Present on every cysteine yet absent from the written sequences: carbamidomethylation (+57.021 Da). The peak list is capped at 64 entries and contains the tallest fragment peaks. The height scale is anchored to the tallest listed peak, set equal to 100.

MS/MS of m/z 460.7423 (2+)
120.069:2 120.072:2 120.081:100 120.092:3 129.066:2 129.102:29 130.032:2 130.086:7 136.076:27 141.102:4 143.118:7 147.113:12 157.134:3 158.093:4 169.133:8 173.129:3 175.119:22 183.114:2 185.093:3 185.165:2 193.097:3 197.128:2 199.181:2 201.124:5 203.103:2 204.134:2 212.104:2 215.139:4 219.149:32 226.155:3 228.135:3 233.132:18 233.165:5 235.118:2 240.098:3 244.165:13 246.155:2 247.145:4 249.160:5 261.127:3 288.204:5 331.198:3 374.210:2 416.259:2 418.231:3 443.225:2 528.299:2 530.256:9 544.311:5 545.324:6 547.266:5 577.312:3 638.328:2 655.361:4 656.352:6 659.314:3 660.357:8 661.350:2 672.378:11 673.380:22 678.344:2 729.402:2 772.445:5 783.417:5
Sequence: M(+15.99)LLESSPK
Certainty: almost certain
Theoretical neutral mass: 919.4685 Da | Cleavages seen: 6 of 7 | Measured neutral mass: 919.470 Da | Residues the ladder does not order: M1-L2
Matched peaks:
  129.102 y1-H2O
  130.086 y1-NH3
  147.113 y1
  197.128 b2-CH4SO
  226.155 y2-H2O
  233.132 a2
  244.165 y2
  261.127 b2
  331.198 y3
  374.210 b3
  418.231 y4
  547.266 y5
  659.314 b6-H2O
  660.357 y6

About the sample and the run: This one is from Gallus gallus. Sample conditions: material: enrichment culture cell pellet from caecal digesta; treatment: 13C-labelled myo-inositol, 1 mM; dose: 1 mM; time: 8 hour incubation; medium: anaerobic minimal medium, 39 °C. Enzymatic digestion was performed using trypsin. Fragmentation by HCD; spectra measured on Q Exactive HF.